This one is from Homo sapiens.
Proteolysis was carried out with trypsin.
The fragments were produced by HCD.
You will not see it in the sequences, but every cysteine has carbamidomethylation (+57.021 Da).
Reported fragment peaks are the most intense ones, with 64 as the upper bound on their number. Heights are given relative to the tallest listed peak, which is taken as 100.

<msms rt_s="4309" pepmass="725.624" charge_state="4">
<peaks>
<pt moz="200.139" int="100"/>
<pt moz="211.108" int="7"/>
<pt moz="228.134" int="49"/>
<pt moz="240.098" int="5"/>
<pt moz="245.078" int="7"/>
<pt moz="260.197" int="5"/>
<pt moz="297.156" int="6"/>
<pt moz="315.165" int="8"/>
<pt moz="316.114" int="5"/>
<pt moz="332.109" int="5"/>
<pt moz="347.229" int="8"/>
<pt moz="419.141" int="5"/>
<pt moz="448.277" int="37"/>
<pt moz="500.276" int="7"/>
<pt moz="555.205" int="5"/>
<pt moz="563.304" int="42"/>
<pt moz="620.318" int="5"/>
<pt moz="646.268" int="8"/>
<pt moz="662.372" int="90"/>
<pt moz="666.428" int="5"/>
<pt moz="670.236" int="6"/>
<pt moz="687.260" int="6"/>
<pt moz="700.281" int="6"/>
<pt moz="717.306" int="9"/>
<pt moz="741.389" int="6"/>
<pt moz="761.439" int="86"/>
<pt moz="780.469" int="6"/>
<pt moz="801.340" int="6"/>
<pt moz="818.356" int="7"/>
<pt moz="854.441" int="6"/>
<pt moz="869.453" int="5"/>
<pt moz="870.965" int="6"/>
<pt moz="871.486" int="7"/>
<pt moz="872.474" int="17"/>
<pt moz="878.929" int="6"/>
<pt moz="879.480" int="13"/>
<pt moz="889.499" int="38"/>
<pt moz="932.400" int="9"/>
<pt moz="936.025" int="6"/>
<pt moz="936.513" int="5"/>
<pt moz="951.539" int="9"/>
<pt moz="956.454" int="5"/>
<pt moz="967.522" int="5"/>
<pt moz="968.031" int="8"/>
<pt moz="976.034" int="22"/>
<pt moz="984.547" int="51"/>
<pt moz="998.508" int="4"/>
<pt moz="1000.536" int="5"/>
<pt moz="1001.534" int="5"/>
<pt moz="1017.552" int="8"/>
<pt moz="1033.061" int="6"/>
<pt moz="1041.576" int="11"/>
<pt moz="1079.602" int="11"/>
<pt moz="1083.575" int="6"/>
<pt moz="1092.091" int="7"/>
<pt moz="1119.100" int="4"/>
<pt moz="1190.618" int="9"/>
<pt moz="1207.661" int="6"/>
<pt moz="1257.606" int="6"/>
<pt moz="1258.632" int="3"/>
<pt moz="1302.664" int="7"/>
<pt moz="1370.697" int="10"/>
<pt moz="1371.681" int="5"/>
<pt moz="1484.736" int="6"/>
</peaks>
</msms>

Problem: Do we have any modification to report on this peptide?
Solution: No, nothing to report.

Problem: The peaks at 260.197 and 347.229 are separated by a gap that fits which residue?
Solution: The gap equals 87.032 and corresponds to serine (S), which has a residue mass of 87.032.

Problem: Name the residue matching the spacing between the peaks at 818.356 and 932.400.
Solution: The gap equals 114.044 and corresponds to asparagine (N), which has a residue mass of 114.043.

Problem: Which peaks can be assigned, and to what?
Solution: a2 at 200.139 | b2-NH3 at 211.108 | b2 at 228.134 | internal DE at 245.078 | y2 at 260.197 | b3-H2O at 297.156 | b3 at 315.165 | internal DEA at 316.114 | internal SDE at 332.109 | y3 at 347.229 | internal SSDE at 419.141 | y4 at 448.277 | y9-H2O^2 at 500.276 | y5 at 563.304 | b6 at 646.268 | y6 at 662.372 | internal PISRVL at 666.428 | b7-NH3 at 700.281 | b7 at 717.306 | y7 at 761.439 | b8 at 818.356 | y16-NH3^2 at 870.965 | y8-H2O at 871.486 | y8-NH3 at 872.474 | y16^2 at 879.480 | y8 at 889.499 | b9 at 932.400 | y17^2 at 936.025 | y18-NH3^2 at 976.034 | y18^2 at 984.547 | y9-NH3 at 1000.536 | y9-NH3 M+1 at 1001.534 | y9 at 1017.552 | y19-NH3^2 at 1033.061 | y19^2 at 1041.576 | y20-NH3^2 at 1083.575 | y20^2 at 1092.091 | y21-NH3^2 at 1119.100 | y12 at 1302.664 | b14 at 1484.736

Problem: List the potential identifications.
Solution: {"NLSSDEATNPISRVLNGNQQVVDTSLK": 0.99}

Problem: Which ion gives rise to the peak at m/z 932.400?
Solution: m/z 932.400, ion b9, the first 9 residues (NLSSDEATN), charge 1+.